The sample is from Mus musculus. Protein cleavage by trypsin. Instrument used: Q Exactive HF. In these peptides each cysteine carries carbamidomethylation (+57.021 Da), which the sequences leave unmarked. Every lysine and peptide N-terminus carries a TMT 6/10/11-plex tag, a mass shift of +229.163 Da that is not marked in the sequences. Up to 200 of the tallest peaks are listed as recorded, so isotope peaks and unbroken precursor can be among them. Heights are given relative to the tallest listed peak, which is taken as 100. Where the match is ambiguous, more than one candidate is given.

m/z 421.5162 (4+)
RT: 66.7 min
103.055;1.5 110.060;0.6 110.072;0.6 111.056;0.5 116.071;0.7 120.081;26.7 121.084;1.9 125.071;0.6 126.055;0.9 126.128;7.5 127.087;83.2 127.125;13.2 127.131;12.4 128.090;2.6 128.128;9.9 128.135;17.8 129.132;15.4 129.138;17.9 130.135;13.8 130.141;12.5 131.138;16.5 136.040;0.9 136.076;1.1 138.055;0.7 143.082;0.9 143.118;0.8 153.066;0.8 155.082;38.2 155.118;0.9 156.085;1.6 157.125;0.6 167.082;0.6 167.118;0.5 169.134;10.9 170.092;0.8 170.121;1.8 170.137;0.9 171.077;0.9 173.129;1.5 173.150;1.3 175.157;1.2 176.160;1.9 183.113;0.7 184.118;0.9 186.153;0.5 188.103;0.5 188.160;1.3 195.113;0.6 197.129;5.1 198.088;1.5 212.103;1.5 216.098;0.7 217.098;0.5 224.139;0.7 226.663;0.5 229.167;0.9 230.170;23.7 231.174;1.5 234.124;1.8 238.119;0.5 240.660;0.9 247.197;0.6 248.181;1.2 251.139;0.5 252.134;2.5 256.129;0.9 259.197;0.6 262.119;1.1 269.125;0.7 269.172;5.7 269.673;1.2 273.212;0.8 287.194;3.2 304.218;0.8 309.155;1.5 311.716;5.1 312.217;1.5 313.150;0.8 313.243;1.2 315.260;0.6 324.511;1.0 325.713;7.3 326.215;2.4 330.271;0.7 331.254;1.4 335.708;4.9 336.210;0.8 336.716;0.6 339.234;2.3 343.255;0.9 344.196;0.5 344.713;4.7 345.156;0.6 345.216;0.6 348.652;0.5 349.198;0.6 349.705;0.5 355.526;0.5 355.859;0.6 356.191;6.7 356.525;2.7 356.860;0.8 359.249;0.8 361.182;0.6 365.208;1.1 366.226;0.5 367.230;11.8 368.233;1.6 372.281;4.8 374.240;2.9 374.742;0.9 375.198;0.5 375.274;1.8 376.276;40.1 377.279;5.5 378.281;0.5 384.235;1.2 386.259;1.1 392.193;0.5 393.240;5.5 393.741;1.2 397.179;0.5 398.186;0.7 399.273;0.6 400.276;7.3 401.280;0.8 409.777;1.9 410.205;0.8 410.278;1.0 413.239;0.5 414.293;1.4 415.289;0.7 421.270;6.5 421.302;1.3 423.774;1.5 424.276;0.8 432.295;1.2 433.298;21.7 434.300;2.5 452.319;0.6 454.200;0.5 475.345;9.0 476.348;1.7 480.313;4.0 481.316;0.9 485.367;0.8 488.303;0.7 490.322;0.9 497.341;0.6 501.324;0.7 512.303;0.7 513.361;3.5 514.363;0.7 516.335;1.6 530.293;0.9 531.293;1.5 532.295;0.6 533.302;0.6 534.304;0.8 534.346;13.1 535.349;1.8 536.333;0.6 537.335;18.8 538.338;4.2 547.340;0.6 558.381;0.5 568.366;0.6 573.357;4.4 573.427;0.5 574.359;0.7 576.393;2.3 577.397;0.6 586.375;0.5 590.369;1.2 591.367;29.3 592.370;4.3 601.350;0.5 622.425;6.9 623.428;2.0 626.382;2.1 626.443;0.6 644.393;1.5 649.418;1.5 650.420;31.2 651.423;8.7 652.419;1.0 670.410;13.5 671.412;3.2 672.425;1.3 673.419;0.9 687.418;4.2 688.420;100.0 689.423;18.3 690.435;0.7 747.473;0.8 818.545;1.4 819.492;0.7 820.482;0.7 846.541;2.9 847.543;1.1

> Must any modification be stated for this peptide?
No, there is none to report.

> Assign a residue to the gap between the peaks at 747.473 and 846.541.
With a residue mass of 99.068, valine (V) matches the gap of 99.068.

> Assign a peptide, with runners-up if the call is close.
HLGLPVFNTVK
Reliability: firm

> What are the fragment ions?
{"376.276": "y1", "475.345": "y2", "576.393": "y3", "690.435": "y4", "367.230": "b1", "184.118": "b1(2+)", "480.313": "b2", "240.660": "b2(2+)", "537.335": "b3", "269.172": "b3(2+)", "650.420": "b4", "325.713": "b4(2+)", "747.473": "b5", "374.240": "b5(2+)", "846.541": "b6", "423.774": "b6(2+)", "359.249": "y1-NH3", "558.381": "y3-H2O", "672.425": "y4-H2O", "336.716": "y4-H2O(2+)", "819.492": "y5-H2O", "820.482": "y5-NH3", "488.303": "b7-H2O(2+)", "339.234": "a1", "452.319": "a2", "622.425": "a4", "818.545": "a6", "344.196": "int PVF", "110.072": "immonium H", "120.081": "immonium F", "230.170": "cleaved tag", "126.128": "reporter ion", "127.125": "reporter ion", "127.131": "reporter ion", "128.128": "reporter ion", "128.135": "reporter ion", "129.132": "reporter ion", "129.138": "reporter ion", "130.135": "reporter ion", "130.141": "reporter ion", "131.138": "reporter ion", "121.084": "immonium F M+1", "231.174": "cleaved tag M+1", "269.673": "b3(2+) M+1", "326.215": "b4(2+) M+1", "368.233": "b1 M+1", "374.742": "b5(2+) M+1", "377.279": "y1 M+1", "378.281": "y1 M+2", "424.276": "b6(2+) M+1", "476.348": "y2 M+1", "481.316": "b2 M+1", "538.338": "b3 M+1", "577.397": "y3 M+1", "623.428": "a4 M+1", "651.423": "b4 M+1", "847.543": "b6 M+1"}